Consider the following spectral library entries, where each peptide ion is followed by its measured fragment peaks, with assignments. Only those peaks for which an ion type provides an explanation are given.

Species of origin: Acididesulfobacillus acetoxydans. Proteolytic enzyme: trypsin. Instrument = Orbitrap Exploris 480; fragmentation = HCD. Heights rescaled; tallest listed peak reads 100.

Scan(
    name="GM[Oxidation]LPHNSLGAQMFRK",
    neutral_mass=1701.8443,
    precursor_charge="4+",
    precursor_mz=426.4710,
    mz_values=[101.071,104.054,110.072,120.082,129.103,141.067,205.066,410.471,419.223,430.227,450.285,462.577,475.766,576.307,644.836,692.359,709.385,837.445],
    intensity_values=[61,30,100,94,57,58,50,34,47,90,58,60,20,35,35,40,35,32],
    assignment=["immonium Q","immonium M","immonium H","immonium F","y1-H2O","b2-CH4SO","b2","p-CH4SO++++","y7++","y11+++","y3","y12+++","y8++","y10++","y11++","y5-NH3","y5","y7"]
)
ID confidence: 99%

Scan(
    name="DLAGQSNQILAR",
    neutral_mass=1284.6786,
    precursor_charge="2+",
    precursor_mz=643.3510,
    mz_values=[101.071,129.067,175.120,201.125,229.119,246.158,300.157,359.243,472.325,600.382,714.430,784.441,801.463,929.520,969.518,986.543,1040.553,1057.578],
    intensity_values=[16,9,37,100,75,21,11,19,12,11,27,13,91,24,15,85,9,52],
    assignment=["immonium Q","int. AG","y1","a2","b2","y2","b3","y3","y4","y5","y6","y7-NH3","y7","y8","y9-NH3","y9","b10","y10"]
)
ID confidence: 99%